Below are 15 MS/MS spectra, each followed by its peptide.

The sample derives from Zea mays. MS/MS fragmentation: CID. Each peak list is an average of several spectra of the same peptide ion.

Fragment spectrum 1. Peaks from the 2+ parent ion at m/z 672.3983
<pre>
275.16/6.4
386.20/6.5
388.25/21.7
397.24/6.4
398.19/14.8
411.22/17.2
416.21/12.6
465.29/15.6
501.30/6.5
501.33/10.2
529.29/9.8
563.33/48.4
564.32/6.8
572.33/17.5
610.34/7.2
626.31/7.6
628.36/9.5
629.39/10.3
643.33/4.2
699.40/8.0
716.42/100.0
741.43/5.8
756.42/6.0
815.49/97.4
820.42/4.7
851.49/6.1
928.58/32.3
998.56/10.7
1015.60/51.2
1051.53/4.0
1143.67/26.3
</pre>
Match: TVQSLVSQLLQK - high
Theoretical neutral mass: 1342.7820 Da
Explained peaks:
388.25 → y_3
398.19 → b_4-H2O
416.21 → b_4
501.30 → a_5
501.33 → y_4
529.29 → b_5
563.33 → y_10-H2O++
572.33 → y_10++
610.34 → b_6-H2O
628.36 → b_6
629.39 → y_5
699.40 → y_6-NH3
716.42 → y_6
815.49 → y_7
928.58 → y_8
998.56 → y_9-NH3
1015.60 → y_9
1143.67 → y_10

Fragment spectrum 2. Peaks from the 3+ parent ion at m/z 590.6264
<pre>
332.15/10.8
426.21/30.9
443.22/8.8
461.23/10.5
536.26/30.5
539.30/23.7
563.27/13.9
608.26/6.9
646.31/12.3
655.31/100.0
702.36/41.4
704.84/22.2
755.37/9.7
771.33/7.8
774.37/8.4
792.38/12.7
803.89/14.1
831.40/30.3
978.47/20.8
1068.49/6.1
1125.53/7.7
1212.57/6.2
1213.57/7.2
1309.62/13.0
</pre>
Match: YPTVPSFFEYIHNR - high
Theoretical neutral mass: 1768.8573 Da
Explained peaks:
332.15 → PSF internal
426.21 → y_3
443.22 → b_4-H2O
461.23 → b_4
536.26 → y_13+++
539.30 → y_4
563.27 → y_8++
608.26 → PSFFE internal
646.31 → y_10-H2O++
655.31 → y_10++
702.36 → y_5
704.84 → y_11++
755.37 → y_12++
771.33 → PSFFEY internal
774.37 → b_7-H2O
792.38 → b_7
803.89 → y_13++
831.40 → y_6
978.47 → y_7
1068.49 → b_9
1125.53 → y_8
1212.57 → y_9
1213.57 → y_9 13C
1309.62 → y_10

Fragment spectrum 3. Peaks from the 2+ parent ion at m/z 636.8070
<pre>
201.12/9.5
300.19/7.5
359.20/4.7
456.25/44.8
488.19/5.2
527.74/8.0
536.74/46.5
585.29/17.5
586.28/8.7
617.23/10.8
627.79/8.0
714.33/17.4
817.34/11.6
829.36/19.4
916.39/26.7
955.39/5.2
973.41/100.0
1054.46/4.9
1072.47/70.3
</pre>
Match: TVVGSDEEPPSR - high
Theoretical neutral mass: 1271.5994 Da
Explained peaks:
201.12 → b_2
300.19 → b_3
359.20 → y_3
456.25 → y_4
527.74 → y_10-H2O++
536.74 → y_10++
585.29 → y_5
627.79 → prec-H2O++
714.33 → y_6
817.34 → b_8
829.36 → y_7
916.39 → y_8
955.39 → y_9-H2O
973.41 → y_9
1054.46 → y_10-H2O
1072.47 → y_10

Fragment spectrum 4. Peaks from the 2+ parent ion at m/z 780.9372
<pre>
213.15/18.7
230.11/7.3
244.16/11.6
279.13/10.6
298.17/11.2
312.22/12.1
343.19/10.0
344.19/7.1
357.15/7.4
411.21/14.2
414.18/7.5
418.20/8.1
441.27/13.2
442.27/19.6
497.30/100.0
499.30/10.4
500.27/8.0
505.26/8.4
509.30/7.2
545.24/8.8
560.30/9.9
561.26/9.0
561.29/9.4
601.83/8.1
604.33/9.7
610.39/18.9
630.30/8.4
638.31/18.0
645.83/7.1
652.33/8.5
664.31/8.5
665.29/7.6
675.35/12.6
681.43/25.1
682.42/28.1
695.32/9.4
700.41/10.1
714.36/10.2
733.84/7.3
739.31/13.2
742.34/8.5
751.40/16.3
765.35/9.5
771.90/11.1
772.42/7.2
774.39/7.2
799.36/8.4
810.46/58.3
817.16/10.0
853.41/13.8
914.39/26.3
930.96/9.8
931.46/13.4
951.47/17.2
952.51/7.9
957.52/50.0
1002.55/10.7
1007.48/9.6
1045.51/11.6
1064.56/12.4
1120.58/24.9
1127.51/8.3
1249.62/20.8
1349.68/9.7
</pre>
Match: VLVEYFEAIPGVPK - high
Theoretical neutral mass: 1559.8599 Da
Explained peaks:
213.15 → b_2
244.16 → y_2
312.22 → b_3
411.21 → EAIP internal
441.27 → b_4
497.30 → y_5
505.26 → LVEY internal
604.33 → b_5
610.39 → y_6
681.43 → y_7
751.40 → b_6
771.90 → prec-H2O++
772.42 → prec-NH3++
810.46 → y_8
951.47 → b_8
957.52 → y_9
1064.56 → b_9
1120.58 → y_10
1249.62 → y_11

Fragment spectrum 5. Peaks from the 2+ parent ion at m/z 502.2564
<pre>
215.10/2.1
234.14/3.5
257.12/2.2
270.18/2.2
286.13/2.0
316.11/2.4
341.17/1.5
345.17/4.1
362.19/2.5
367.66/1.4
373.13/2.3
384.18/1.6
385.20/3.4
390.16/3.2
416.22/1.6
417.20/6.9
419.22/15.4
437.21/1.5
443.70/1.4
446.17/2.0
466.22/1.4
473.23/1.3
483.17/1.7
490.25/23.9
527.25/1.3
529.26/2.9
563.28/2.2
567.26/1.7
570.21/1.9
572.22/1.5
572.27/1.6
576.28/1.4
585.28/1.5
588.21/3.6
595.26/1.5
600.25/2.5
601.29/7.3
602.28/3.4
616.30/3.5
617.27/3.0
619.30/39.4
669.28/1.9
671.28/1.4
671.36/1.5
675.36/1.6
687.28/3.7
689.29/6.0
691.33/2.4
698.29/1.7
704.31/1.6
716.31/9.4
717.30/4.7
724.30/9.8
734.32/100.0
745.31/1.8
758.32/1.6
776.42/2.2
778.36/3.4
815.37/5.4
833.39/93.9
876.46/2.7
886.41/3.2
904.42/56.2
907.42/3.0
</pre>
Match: VAVDEAGQSK - high
Theoretical neutral mass: 1002.4982 Da
Explained peaks:
215.10 → VD internal
234.14 → y_2
257.12 → AGQ internal
270.18 → b_3
286.13 → AVD internal
316.11 → DEA internal
345.17 → y_3-NH3
362.19 → y_3
367.66 → y_7++
373.13 → DEAG internal
385.20 → b_4
417.20 → y_8++
419.22 → y_4
473.23 → y_5-NH3
490.25 → y_5
567.26 → b_6-H2O
585.28 → b_6
601.29 → y_6-H2O
619.30 → y_6
716.31 → y_7-H2O
717.30 → y_7-NH3
734.32 → y_7
815.37 → y_8-H2O
833.39 → y_8
886.41 → y_9-H2O
904.42 → y_9

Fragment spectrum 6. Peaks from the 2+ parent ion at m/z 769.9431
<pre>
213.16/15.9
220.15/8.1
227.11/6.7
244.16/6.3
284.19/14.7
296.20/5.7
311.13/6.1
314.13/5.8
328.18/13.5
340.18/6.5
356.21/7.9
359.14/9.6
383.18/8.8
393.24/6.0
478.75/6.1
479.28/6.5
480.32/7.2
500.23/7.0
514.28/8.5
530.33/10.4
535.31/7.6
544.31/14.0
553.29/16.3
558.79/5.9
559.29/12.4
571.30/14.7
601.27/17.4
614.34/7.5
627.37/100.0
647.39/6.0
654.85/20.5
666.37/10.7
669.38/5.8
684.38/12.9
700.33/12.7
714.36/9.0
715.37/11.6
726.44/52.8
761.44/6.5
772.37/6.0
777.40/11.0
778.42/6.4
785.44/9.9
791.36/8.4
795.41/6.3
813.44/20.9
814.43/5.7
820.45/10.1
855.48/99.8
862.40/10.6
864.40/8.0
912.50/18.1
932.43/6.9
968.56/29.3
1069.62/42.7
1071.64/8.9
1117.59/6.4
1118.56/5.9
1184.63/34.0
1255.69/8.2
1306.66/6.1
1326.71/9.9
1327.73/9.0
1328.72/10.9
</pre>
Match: VLAADTLEVPELLR - high
Theoretical neutral mass: 1537.8716 Da
Explained peaks:
213.16 → b_2
284.19 → b_3
356.21 → ELL internal
530.33 → y_4
535.31 → y_9++
553.29 → b_6-H2O
571.30 → b_6
627.37 → y_5
654.85 → y_12-H2O++
666.37 → b_7-H2O
684.38 → b_7
726.44 → y_6
795.41 → b_8-H2O
813.44 → b_8
855.48 → y_7
912.50 → b_9
968.56 → y_8
1069.62 → y_9
1184.63 → y_10
1255.69 → y_11
1326.71 → y_12
1327.73 → y_12 13C
1328.72 → y_12 13C2

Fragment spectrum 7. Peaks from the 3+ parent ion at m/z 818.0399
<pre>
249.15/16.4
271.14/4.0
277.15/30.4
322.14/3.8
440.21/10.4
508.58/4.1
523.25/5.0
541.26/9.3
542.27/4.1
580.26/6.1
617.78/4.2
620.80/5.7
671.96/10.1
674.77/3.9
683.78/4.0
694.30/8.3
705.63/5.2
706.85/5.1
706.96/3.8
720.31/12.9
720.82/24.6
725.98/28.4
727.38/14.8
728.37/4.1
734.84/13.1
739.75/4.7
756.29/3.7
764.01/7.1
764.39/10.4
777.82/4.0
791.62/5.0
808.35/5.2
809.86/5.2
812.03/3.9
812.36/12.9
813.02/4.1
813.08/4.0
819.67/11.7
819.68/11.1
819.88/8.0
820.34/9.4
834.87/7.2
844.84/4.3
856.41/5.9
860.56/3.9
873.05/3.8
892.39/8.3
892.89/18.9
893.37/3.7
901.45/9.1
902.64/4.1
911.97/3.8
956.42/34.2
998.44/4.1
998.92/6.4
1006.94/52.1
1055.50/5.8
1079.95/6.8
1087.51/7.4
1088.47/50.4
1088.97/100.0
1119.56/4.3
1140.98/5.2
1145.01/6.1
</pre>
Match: YLYTGADLDHSEGEHDFVVER - high
Theoretical neutral mass: 2451.0979 Da
Explained peaks:
249.15 → a_2
277.15 → b_2
322.14 → YTG internal
440.21 → b_3
523.25 → b_4-H2O
541.26 → b_4
542.27 → b_4 13C
580.26 → b_5-H2O
720.82 → y_12++
725.98 → y_19+++
764.39 → y_6
812.03 → prec-H2O+++
812.36 → prec-NH3+++
834.87 → y_14++
844.84 → b_15++
892.39 → y_15++
893.37 → b_16-H2O++
901.45 → y_7
956.42 → y_17++
998.44 → y_18-NH3++
1006.94 → y_18++
1079.95 → y_19-NH3++
1087.51 → y_9
1088.47 → y_19++
1088.97 → y_19++ 13C
1145.01 → y_20++

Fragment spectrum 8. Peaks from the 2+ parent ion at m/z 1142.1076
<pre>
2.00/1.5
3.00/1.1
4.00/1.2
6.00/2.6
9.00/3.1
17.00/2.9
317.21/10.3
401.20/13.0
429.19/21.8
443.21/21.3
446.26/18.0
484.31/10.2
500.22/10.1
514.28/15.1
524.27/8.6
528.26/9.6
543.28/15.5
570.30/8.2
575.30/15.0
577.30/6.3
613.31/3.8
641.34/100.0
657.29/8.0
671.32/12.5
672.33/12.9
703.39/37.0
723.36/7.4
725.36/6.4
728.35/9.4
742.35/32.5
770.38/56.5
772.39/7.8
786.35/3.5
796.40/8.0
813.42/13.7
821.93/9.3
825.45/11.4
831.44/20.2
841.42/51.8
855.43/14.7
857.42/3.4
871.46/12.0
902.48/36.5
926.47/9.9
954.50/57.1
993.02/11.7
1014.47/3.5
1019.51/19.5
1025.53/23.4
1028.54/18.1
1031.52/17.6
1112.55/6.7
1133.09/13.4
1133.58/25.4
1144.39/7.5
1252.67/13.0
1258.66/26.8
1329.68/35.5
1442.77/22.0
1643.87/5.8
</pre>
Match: VEAELVEALANLEAQKEEAVK - high
Theoretical neutral mass: 2282.2006 Da
Explained peaks:
317.21 → y_3
401.20 → a_4
429.19 → b_4
443.21 → EAEL internal
446.26 → y_4
524.27 → b_5-H2O
575.30 → y_5
641.34 → b_6
703.39 → y_6
770.38 → b_7
813.42 → y_7-H2O
821.93 → y_15++
831.44 → y_7
841.42 → b_8
871.46 → y_16++
902.48 → y_8
954.50 → b_9
1019.51 → b_19++
1025.53 → b_10
1031.52 → y_9
1133.09 → prec-H2O++
1133.58 → prec-NH3++
1252.67 → b_12
1258.66 → y_11
1329.68 → y_12
1442.77 → y_13

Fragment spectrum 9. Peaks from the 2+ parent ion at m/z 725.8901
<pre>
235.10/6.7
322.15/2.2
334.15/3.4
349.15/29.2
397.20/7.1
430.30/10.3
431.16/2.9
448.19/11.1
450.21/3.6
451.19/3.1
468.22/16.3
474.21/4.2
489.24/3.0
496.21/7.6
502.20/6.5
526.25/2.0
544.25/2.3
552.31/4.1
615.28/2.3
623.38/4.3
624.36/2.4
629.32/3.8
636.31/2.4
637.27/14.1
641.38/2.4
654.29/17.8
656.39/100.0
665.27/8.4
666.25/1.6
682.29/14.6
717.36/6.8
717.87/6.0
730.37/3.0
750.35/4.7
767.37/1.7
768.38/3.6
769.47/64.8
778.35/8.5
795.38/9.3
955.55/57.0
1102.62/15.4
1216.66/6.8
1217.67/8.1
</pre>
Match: YANFWLPEVALK - high
Theoretical neutral mass: 1449.7656 Da
Explained peaks:
235.10 → b_2
334.15 → FW internal
349.15 → b_3
397.20 → PEVA internal
430.30 → y_4
448.19 → NFW internal
468.22 → a_4
496.21 → b_4
526.25 → WLPE internal
654.29 → a_5
656.39 → y_6
665.27 → b_5-NH3
682.29 → b_5
717.36 → prec-NH3++
717.87 → prec-NH3++ 13C
767.37 → a_6
769.47 → y_7
778.35 → b_6-NH3
795.38 → b_6
955.55 → y_8
1102.62 → y_9
1216.66 → y_10
1217.67 → y_10 13C

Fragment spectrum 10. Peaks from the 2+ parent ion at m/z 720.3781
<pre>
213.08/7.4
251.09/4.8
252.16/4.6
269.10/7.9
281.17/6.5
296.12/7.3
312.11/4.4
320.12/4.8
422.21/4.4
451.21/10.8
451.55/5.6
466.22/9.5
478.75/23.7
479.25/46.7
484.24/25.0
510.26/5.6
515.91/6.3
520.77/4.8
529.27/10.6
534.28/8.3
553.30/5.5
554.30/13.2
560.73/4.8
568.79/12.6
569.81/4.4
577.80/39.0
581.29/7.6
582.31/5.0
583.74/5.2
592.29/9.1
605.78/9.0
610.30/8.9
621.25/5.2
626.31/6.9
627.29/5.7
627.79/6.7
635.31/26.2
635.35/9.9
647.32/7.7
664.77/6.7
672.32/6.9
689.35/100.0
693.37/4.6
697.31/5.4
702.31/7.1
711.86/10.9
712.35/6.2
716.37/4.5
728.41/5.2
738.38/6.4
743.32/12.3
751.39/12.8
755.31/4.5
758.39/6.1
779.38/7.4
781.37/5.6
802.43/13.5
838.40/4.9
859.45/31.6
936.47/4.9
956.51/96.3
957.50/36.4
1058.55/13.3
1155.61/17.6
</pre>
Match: VADPTPGLPTSGTAR - high
Theoretical neutral mass: 1438.7416 Da
Explained peaks:
213.08 → DP internal
466.22 → b_5-H2O
478.75 → y_10++
484.24 → b_5
520.77 → y_11-NH3++
529.27 → y_11++
553.30 → a_6
568.79 → y_12-H2O++
577.80 → y_12++
581.29 → b_6
592.29 → y_6
626.31 → y_13-H2O++
635.31 → y_13++
672.32 → y_7-NH3
689.35 → y_7
711.86 → prec-NH3++
712.35 → prec-NH3++ 13C
751.39 → b_8
802.43 → y_8
859.45 → y_9
956.51 → y_10

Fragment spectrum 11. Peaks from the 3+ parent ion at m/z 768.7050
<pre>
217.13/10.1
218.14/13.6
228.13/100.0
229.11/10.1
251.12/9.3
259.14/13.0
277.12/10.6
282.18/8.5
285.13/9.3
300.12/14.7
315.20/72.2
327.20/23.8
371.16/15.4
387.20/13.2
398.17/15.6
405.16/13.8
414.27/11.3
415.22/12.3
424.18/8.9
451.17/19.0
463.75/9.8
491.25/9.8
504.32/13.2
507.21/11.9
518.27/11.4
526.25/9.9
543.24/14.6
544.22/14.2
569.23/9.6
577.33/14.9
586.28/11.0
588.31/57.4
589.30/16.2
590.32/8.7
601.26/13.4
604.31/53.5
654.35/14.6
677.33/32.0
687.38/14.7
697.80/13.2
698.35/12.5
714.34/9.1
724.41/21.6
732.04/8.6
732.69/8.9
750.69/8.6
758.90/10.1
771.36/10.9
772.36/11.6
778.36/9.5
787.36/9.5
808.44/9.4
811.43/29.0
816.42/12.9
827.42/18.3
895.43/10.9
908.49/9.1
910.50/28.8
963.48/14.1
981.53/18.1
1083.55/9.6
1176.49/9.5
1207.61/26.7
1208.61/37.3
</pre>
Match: VSPSDGPFC(+57.02)ASAFAVSFYVPAK - high
Theoretical neutral mass: 2303.0933 Da
Explained peaks:
300.12 → PSD internal
315.20 → y_3
398.17 → SFY internal
405.16 → PFC(+57.02) internal
414.27 → y_4
543.24 → b_6
577.33 → y_5
601.26 → PSDGPF internal
724.41 → y_6
787.36 → b_8
811.43 → y_7
910.50 → y_8
981.53 → y_9
1176.49 → b_12

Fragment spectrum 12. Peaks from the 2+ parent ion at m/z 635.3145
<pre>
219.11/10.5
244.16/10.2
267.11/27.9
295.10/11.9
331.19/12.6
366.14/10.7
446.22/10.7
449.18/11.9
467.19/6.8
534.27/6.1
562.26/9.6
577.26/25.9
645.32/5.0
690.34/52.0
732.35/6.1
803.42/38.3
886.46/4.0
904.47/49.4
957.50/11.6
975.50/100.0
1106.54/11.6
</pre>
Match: YMATIIMDSPK - high
Theoretical neutral mass: 1268.6145 Da
Explained peaks:
244.16 → y_2
267.11 → a_2
295.10 → b_2
331.19 → y_3
366.14 → b_3
446.22 → y_4
449.18 → b_4-H2O
467.19 → b_4
562.26 → b_5-H2O
577.26 → y_5
690.34 → y_6
803.42 → y_7
886.46 → y_8-H2O
904.47 → y_8
957.50 → y_9-H2O
975.50 → y_9
1106.54 → y_10

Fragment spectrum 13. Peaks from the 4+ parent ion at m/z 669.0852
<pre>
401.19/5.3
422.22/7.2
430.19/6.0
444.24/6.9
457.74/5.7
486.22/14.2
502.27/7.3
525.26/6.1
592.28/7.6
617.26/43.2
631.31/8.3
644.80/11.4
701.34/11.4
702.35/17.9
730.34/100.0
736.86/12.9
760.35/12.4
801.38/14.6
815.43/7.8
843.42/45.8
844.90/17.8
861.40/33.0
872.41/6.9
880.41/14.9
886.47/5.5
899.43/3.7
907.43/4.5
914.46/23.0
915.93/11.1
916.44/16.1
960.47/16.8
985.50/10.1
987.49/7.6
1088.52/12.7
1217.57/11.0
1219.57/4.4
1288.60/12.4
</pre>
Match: VRDDMLLAASEALAEQVTEEHFAK - high
Theoretical neutral mass: 2672.3116 Da
Explained peaks:
401.19 → SEAL internal
422.22 → b_7++
457.74 → b_8++
486.22 → b_4
502.27 → y_4
592.28 → b_11-H2O++
617.26 → b_5
631.31 → y_5
644.80 → y_11++
701.34 → y_12++
702.35 → a_6
730.34 → b_6
736.86 → y_13++
760.35 → y_6
801.38 → y_14++
815.43 → a_7
843.42 → b_7
844.90 → y_15++
861.40 → y_7
880.41 → y_16++
886.47 → a_8
907.43 → y_17-NH3++
914.46 → b_8
915.93 → y_17++
916.44 → y_17++ 13C
960.47 → y_8
985.50 → b_9
1088.52 → y_9
1217.57 → y_10
1219.57 → b_22-H2O++
1288.60 → y_11

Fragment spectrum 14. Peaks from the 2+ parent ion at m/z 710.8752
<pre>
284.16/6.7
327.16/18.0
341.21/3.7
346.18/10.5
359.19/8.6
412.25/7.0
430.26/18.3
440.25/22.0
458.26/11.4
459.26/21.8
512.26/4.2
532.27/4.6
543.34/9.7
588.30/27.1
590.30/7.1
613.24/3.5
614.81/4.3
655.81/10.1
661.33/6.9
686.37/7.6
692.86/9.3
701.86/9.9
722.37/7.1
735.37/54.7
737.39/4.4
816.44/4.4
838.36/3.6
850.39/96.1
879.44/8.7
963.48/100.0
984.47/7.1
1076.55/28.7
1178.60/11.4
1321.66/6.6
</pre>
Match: VGSTILDFEIGGGR - high
Theoretical neutral mass: 1419.7358 Da
Explained peaks:
327.16 → b_4-H2O
346.18 → y_4
359.19 → y_7-H2O++
430.26 → a_5
440.25 → b_5-H2O
458.26 → b_5
459.26 → y_5
588.30 → y_6
661.33 → y_13++
686.37 → b_7
701.86 → prec-H2O++
735.37 → y_7
850.39 → y_8
963.48 → y_9
1076.55 → y_10
1321.66 → y_13

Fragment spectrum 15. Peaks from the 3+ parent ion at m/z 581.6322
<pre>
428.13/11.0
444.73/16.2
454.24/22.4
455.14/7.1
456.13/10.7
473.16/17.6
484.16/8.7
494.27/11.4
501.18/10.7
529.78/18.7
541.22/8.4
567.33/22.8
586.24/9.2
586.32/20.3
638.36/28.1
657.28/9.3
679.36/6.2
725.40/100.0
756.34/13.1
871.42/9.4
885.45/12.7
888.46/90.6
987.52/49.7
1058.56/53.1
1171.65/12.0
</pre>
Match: VDGNDALAVYSAIHAAR - high
Theoretical neutral mass: 1741.8747 Da
Explained peaks:
444.73 → y_8++
454.24 → y_4
484.16 → b_5-NH3
494.27 → y_9++
501.18 → b_5
529.78 → y_10++
567.33 → y_5
586.32 → y_11++
638.36 → y_6
679.36 → y_13++
725.40 → y_7
756.34 → b_8
871.42 → y_8-NH3
888.46 → y_8
987.52 → y_9
1058.56 → y_10
1171.65 → y_11